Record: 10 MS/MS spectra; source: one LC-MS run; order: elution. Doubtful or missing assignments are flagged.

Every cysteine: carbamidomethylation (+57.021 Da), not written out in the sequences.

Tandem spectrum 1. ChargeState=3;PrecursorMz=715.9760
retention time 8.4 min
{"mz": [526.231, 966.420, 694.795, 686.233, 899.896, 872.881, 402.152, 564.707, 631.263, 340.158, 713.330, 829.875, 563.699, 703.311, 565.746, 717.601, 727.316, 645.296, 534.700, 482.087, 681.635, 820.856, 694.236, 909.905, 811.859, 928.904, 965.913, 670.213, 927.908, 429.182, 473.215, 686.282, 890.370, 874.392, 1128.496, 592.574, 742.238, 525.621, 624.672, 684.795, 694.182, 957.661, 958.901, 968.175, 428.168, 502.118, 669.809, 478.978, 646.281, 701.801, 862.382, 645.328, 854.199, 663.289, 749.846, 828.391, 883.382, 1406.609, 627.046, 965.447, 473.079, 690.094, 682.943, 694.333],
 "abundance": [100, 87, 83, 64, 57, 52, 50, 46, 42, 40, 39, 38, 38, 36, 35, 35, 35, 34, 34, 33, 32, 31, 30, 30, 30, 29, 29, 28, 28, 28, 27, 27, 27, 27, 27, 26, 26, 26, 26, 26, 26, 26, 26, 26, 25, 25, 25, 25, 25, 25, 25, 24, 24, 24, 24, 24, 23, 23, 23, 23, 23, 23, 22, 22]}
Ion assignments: 429.182 y3; 526.231 y4; 663.289 y5; 862.382 y8; 1128.496 y10; 872.881 y16^2; 965.913 y18^2; 402.152 b4; 890.370 b9; 927.908 b18^2; 820.856 y15-NH3^2; 899.896 y17-NH3^2
Candidate sequences:
#1 SQDASSNLSQHEAAGHPHSW: high, 90%
Mods: none
Formula: C89H128N30O33
Mass error: -9.2 ppm
Matched intensity: 23%
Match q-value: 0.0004
Residues the ladder does not order: S1-Q2, D3-A4, S5-S9, H11-E12, A13-G15, S19-W20

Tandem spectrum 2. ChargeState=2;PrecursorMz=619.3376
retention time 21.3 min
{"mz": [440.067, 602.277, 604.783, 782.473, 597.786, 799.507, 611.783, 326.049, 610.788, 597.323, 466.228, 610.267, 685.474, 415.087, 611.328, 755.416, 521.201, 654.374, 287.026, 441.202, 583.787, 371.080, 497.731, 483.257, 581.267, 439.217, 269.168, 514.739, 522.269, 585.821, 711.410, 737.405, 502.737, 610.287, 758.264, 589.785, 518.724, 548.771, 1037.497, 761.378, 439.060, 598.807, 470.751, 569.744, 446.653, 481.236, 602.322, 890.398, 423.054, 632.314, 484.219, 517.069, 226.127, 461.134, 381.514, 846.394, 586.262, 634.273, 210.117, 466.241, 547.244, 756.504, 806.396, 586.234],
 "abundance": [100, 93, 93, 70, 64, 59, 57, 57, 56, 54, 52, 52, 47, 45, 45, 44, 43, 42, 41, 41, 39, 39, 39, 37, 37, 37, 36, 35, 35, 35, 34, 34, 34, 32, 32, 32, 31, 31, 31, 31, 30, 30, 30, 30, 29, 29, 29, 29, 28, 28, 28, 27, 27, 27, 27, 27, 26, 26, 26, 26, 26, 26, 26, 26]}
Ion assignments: 226.127 b2; 654.374 b6; 755.416 b7; 466.241 y5-NH3; 737.405 b7-H2O; 269.168 a3
Candidate sequences:
#1 RS(-18.01)APFLTPGPGR: very low, 35%

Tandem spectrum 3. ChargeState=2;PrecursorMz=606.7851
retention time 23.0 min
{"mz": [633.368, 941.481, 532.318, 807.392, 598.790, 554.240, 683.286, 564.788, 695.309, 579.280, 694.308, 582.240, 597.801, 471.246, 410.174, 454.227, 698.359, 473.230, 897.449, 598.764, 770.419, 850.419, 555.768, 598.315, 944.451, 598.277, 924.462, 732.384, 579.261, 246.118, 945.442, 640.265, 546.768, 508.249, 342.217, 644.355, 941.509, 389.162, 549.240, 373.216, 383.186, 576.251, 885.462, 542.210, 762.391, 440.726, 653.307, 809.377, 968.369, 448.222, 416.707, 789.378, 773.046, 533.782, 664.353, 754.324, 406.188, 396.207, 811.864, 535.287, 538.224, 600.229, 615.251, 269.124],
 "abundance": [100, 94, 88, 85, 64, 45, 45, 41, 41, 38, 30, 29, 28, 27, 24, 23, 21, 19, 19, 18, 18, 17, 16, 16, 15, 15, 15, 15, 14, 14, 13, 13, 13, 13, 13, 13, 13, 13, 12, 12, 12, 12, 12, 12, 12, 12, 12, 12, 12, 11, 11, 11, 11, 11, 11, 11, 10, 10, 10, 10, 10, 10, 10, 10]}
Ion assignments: 579.280 y4; 694.308 y5; 807.392 y6; 944.451 y7; 508.249 y8^2; 269.124 b3; 406.188 b4; 789.378 y6-H2O; 389.162 b4-NH3; 598.277 precursor-NH3^2
Candidate sequences:
#1 NT(-18.01)AHLDQFER: high, 90%
Mods: dehydration on T2
Formula: C52H77N17O17
Mass error: -10.5 ppm
Matched intensity: 17%
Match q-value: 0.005
Residues the ladder does not order: N1-T2, Q7-R10

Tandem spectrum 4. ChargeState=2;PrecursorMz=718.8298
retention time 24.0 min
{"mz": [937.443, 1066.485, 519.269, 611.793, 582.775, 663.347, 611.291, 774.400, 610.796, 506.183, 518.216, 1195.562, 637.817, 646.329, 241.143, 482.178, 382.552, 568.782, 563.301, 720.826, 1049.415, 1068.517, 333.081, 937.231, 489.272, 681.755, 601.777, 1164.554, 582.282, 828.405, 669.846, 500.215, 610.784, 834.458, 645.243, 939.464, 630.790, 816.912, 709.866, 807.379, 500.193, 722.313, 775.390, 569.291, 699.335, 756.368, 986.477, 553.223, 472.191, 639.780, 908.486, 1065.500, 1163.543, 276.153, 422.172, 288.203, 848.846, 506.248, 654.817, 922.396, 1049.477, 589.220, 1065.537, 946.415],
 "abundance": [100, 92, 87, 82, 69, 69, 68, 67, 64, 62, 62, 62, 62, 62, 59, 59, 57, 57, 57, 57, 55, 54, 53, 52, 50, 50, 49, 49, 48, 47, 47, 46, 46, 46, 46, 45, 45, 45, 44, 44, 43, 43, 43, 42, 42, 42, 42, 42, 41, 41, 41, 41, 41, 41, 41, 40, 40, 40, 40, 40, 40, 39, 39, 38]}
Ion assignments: 276.153 y2; 646.329 y5; 774.400 y6; 937.443 y7; 1066.485 y8; 1163.543 y9; 582.282 y9^2; 610.796 y10^2; 500.193 b5; 756.368 y6-H2O; 1049.477 y8-NH3; 601.777 y10-H2O^2; 482.178 b5-H2O; 645.243 b6-H2O; 1164.554 y9 iso1
Candidate sequences:
#1 DTGPEYQQELEK: high, 90%
Mods: none
Formula: C61H93N15O25
Mass error: -1.2 ppm
Matched intensity: 26%
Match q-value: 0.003
Residues the ladder does not order: D1-T2, Q8-L10, E11-K12

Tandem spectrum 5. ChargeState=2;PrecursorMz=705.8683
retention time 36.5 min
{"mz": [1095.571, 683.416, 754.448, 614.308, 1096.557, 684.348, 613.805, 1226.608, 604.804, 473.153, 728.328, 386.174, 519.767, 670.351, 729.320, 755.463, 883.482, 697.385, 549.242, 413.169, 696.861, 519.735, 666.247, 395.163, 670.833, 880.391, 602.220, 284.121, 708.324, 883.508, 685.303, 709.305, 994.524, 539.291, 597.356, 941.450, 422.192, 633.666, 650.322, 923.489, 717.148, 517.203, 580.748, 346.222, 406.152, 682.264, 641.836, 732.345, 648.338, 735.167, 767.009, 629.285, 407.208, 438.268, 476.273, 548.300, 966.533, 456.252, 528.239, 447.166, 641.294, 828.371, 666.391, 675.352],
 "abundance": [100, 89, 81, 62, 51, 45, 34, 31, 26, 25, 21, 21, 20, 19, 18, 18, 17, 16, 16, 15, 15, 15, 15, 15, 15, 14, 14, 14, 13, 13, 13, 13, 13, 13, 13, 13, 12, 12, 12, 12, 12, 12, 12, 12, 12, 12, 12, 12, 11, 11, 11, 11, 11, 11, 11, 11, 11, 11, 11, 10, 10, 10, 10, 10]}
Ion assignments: 683.416 y6; 754.448 y7; 883.508 y8; 966.533 y9; 1095.571 y10; 548.300 y10^2; 1226.608 y11; 613.805 y11^2; 670.351 y12^2; 528.239 b5; 728.328 b7; 456.252 y4-NH3; 666.391 y6-NH3; 539.291 y10-H2O^2; 604.804 y11-H2O^2; 696.861 precursor-H2O^2; 284.121 internal T(-18.01)EA; 438.268 internal PLQV
Candidate sequences:
#1 ALMET(-18.01)EAPLQVAR: moderate, 75%
#2 ALME(-18.01)TEAPLQVAR: very low, 10%
The fragments leave the site open.

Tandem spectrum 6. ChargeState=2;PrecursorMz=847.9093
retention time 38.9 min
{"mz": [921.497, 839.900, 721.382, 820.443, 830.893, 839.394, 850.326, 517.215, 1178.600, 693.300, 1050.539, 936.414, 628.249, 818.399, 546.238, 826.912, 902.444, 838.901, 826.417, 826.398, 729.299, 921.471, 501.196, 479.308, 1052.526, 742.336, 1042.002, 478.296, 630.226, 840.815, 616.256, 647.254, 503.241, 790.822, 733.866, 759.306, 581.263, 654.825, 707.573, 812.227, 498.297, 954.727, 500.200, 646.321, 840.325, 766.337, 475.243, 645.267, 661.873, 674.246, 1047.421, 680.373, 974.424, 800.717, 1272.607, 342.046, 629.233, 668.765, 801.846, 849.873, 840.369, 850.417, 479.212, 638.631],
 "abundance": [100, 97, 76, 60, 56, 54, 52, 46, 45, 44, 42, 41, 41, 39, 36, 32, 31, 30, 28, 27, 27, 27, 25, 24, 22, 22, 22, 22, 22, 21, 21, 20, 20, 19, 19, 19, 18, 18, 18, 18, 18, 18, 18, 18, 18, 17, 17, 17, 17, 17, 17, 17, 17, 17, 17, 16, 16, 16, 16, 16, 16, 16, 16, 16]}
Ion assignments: 478.296 y4; 721.382 y6; 820.443 y7; 921.497 y8; 1050.539 y9; 1178.600 y10; 517.215 b4; 645.267 b5; 974.424 b8; 500.200 b4-NH3; 628.249 b5-NH3; 479.212 b8-NH3^2; 766.337 b13-NH3^2; 838.901 precursor-H2O^2; 839.394 precursor-NH3^2; 839.900 precursor-NH3^2 iso1
Candidate sequences:
#1 K(+43.01)DTEQETVNEFLAK: low, 40%

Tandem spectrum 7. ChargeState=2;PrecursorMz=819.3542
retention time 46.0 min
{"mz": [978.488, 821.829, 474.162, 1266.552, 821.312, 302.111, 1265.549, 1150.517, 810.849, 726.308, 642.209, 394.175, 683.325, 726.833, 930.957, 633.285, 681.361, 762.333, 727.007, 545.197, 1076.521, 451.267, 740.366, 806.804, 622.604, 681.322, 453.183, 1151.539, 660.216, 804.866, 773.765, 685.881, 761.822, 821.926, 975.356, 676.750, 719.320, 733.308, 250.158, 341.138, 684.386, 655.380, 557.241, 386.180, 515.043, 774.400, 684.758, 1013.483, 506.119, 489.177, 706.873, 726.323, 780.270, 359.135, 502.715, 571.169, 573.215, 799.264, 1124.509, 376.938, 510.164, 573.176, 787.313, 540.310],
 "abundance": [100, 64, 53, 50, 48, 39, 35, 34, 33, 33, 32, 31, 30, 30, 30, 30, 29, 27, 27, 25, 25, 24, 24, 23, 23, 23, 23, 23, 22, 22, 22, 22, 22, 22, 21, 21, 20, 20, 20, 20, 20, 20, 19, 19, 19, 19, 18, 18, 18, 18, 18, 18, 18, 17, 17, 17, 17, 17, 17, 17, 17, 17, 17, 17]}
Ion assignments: 394.175 y3; 681.322 y6; 978.488 y9; 1265.549 y12; 633.285 y12^2; 726.323 y13^2; 545.197 b5; 660.216 b6; 642.209 b6-H2O; 810.849 precursor-NH3^2; 359.135 internal WDG; 474.162 internal WDGD; 1266.552 y12 iso1
Candidate sequences:
#1 N(+0.98)AWDGDPLSSSLSCK: moderate, 70%

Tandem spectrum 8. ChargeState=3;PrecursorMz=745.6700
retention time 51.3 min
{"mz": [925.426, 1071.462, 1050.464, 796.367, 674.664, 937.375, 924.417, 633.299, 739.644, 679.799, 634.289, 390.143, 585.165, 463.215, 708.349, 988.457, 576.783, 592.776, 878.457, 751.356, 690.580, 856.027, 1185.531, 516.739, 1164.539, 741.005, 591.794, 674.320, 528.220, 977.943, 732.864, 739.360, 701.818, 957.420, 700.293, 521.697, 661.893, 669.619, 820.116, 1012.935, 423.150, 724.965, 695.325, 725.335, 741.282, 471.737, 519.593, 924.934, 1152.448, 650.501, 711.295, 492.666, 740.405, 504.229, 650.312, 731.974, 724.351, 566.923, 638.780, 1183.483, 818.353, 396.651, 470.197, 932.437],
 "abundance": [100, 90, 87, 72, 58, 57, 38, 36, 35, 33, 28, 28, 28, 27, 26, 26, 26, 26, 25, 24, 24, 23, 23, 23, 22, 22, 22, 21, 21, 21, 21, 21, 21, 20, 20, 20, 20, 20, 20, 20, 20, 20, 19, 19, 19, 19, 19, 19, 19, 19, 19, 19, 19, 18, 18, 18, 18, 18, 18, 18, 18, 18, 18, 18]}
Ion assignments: 633.299 y5; 796.367 y6; 924.417 y7; 1071.462 y8; 592.776 y9^2; 937.375 b7; 1050.464 b8; 516.739 b8-H2O^2; 925.426 y7 iso1
Candidate sequences:
#1 CVTEHYFLLM(+15.99)QYDELEK via the M+1 peak: high, 90%
Mods: oxidation on M10
Formula: C100H148N22O32S2
Matched intensity: 30%
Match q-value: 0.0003
Residues the ladder does not order: C1-F7, D13-K17

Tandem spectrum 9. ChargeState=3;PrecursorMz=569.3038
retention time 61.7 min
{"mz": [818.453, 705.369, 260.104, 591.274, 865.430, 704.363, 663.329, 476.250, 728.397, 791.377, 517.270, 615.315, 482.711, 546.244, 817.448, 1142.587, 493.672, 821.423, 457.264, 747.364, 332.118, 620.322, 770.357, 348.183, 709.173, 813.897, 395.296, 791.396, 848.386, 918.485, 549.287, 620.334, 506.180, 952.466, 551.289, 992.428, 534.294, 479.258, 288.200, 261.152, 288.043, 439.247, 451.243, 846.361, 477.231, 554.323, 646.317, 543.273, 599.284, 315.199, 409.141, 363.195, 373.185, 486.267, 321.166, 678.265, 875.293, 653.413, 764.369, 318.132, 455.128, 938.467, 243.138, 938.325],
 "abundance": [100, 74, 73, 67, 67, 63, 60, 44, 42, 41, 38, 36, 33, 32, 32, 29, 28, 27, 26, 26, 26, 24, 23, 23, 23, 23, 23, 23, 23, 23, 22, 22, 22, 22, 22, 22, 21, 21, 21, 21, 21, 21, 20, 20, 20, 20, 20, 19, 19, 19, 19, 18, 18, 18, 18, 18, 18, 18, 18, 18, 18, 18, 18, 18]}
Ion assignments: 363.195 y3; 534.294 y4; 663.329 y5; 764.369 y6; 865.430 y7; 260.104 b2; 373.185 b3; 486.267 b4; 615.315 b5; 728.397 b6; 517.270 y4-NH3; 646.317 y5-NH3; 747.364 y6-NH3; 848.386 y7-NH3; 457.264 internal EIIT
Candidate sequences:
#1 MQLLEIITTEK(+43.01)TSR: high, 90%
Mods: carbamylation on K11
Formula: C72H128N20O25S
Mass error: -10.8 ppm
Matched intensity: 27%
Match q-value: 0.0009
Residues the ladder does not order: M1-Q2, T12-R14

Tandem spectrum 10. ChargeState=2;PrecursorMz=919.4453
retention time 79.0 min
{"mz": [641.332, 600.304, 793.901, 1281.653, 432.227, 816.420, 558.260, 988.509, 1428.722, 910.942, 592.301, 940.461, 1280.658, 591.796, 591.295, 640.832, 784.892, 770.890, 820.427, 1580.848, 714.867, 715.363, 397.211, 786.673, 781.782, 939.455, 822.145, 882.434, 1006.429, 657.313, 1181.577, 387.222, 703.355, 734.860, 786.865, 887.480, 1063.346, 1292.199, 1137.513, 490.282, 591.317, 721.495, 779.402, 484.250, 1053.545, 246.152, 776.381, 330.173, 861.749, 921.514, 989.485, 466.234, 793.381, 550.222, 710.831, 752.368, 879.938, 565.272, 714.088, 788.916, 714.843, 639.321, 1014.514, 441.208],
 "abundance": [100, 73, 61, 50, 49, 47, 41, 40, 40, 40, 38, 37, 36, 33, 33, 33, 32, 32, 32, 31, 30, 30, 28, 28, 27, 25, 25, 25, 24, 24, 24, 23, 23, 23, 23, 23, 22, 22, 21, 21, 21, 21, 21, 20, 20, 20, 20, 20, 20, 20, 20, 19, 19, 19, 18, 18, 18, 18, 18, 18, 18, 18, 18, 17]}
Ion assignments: 657.313 y6; 600.304 b7; 882.434 b11; 939.455 b12; 1181.577 b14; 1280.658 b15; 639.321 b8-H2O; 793.381 b10-H2O; 910.942 precursor-NH3^2; 1281.653 b15 iso1
Candidate sequences:
#1 LGFGGPAGPGAGLEVFGTAY: moderate, 80%

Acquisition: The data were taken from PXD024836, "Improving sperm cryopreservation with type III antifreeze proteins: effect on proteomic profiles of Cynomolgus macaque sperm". Recorded for this sample: organism: Macaca fascicularis; material: sperm. Protease: trypsin. Run on timsTOF Pro.